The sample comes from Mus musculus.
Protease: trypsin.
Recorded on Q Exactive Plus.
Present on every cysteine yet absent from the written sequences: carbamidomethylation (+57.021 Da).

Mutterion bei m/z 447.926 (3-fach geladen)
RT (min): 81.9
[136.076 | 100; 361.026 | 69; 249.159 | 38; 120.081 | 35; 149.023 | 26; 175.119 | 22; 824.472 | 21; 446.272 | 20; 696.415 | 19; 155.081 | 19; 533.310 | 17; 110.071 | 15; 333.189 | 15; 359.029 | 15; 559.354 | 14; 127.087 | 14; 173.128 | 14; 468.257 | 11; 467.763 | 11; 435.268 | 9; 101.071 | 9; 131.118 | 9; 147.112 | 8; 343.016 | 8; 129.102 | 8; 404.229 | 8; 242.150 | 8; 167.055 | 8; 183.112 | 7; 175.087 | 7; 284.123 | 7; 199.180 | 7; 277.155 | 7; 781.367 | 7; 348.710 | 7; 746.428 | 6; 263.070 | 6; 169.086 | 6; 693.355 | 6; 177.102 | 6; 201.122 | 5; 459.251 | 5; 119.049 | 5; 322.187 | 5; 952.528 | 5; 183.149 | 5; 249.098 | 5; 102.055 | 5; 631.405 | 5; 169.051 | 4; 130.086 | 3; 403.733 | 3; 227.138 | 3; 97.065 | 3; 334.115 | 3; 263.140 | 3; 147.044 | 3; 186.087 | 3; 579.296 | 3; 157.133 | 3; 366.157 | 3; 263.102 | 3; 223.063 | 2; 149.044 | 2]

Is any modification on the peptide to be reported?
No reportable modification.

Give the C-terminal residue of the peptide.
R, arginine.

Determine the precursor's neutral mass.
In daltons, 1340.756, from (m/z − 1.00728) × 3.

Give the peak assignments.
175.119 y1, 333.189 y3, 446.272 y4, 559.354 y5, 696.415 y6, 348.710 y6^2, 824.472 y7, 952.528 y8, 533.310 y9^2, 277.155 b2, 403.733 y7-18^2, 404.229 y7-17^2, 467.763 y8-18^2, 468.257 y8-17^2, 249.159 a2, 173.128 IS-28 internal, 183.112 IS-18 internal, 201.122 IS internal, 242.150 LQ internal, 101.071 immonium Q, 110.071 immonium H, 136.076 immonium Y

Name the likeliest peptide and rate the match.
YLLQQHLISAR [99%]

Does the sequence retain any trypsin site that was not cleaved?
None were missed.

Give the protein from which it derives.
DNA-binding protein Rfx5 (Rfx5, Q9JL61), residues 228 to 238.

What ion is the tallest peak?
Assignment for m/z 136.076: immonium Y, i.e. the immonium ion of tyrosine.